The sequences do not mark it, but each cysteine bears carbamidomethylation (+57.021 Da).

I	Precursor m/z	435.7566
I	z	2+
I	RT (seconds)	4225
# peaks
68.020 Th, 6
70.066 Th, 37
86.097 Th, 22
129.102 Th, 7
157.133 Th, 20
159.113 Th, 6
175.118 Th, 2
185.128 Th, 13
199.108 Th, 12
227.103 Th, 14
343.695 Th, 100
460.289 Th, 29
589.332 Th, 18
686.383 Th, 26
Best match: LAPEALTR, probability 75%; else IAPEALTR, probability 25%
Measured neutral mass: 869.499 Da
Peak identities (first sequence): 175.12 [y1], 460.29 [y4], 589.33 [y5], 686.38 [y6], 343.70 [y6 2+], 185.13 [b2], 157.13 [a2], 199.11 [int(PE-CO)], 227.10 [int(PE)], 70.07 [immonium P], 86.10 [immonium L/I]

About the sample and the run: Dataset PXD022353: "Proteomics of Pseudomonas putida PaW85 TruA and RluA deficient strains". Derived from Pseudomonas putida KT2440. The proteins underwent trypsin digestion. Which instrument? LTQ Orbitrap XL.